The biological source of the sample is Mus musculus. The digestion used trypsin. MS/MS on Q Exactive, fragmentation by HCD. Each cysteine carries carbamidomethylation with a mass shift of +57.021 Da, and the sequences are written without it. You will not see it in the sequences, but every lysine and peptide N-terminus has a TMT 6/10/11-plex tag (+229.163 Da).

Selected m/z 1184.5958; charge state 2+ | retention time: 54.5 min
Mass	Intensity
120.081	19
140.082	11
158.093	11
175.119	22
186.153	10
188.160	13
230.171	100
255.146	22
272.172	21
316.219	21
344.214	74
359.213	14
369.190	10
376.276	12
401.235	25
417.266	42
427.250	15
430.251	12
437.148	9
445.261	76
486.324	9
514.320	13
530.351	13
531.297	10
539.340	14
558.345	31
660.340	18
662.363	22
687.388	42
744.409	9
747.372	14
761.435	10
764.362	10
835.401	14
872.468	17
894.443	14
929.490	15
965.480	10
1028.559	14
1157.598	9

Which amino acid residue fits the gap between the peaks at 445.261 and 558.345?
Measured gap 113.084 versus residue mass 113.084: a match to leucine or isoleucine (L/I).

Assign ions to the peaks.
175.119 (y1) | 272.172 (y2) | 662.363 (y5) | 344.214 (b1) | 445.261 (b2) | 558.345 (b3) | 687.388 (b4) | 744.409 (b5) | 872.468 (b6) | 929.490 (b7) | 1028.559 (b8) | 1157.598 (b9) | 158.093 (y1-NH3) | 255.146 (y2-NH3) | 369.190 (y3-NH3) | 427.250 (b2-H2O) | 316.219 (a1) | 417.266 (a2) | 530.351 (a3) | 437.148 (internal CFE) | 120.081 (immonium F) | 230.171 (whole tag)

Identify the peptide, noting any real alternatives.
NTIEGQGVEICFELYNPR 99%

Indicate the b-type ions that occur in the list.
b1, b2, b3, b4, b5, b6, b7, b8 and b9.

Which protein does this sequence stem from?
Large ribosomal subunit protein bL19m (Mrpl19, Q9D338), residues 153 to 170.